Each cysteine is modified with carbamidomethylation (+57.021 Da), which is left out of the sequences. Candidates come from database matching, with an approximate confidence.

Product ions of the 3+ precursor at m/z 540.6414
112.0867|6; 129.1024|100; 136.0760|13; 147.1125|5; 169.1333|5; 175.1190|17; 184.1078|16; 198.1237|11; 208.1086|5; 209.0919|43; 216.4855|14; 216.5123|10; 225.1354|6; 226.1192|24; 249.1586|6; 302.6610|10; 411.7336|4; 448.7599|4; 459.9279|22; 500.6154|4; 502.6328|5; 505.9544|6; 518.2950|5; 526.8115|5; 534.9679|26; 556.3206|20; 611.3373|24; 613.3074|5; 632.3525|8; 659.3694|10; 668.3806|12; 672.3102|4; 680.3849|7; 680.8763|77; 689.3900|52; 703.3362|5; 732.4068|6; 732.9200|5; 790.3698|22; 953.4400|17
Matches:
#1 NKPVERPSRPQVGR: 90%
Molecular formula: C68H118N26O20 | Cleavages seen: 5 of 13 | Organism: Echinococcus multilocularis | Residues the ladder does not order: N1-K2, P3-E5, P7-R9, P10-G13
Marked peaks:
112.0867|6 "R-NH3 immonium"; 129.1024|100 "none"; 136.0760|13 "none"; 147.1125|5 "none"; 169.1333|5 "none"; 175.1190|17 "y1"; 184.1078|16 "none"; 198.1237|11 "none"; 208.1086|5 "none"; 209.0919|43 "none"; 216.4855|14 "none"; 216.5123|10 "none"; 225.1354|6 "b2-H2O"; 226.1192|24 "b2-NH3"; 249.1586|6 "none"; 302.6610|10 "none"; 411.7336|4 "none"; 448.7599|4 "y8^2"; 459.9279|22 "y12^3"; 500.6154|4 "none"; 502.6328|5 "none"; 505.9544|6 "none"; 518.2950|5 "y9-NH3^2"; 526.8115|5 "y9^2"; 534.9679|26 "precursor-NH3^3"; 556.3206|20 "y5"; 611.3373|24 "none"; 613.3074|5 "none"; 632.3525|8 "y11-NH3^2"; 659.3694|10 "none"; 668.3806|12 "none"; 672.3102|4 "none"; 680.3849|7 "y12-H2O^2"; 680.8763|77 "y12-NH3^2"; 689.3900|52 "y12^2"; 703.3362|5 "none"; 732.4068|6 "none"; 732.9200|5 "none"; 790.3698|22 "none"; 953.4400|17 "none"

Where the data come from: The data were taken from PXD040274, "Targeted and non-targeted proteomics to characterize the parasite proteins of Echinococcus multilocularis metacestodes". Sample organism: Echinococcus multilocularis. The sample: material: metacestode vesicle tissue; method: nanoLC C18, Q Exactive, data-dependent label-free. For digestion, trypsin was used. Which fragmentation method? HCD.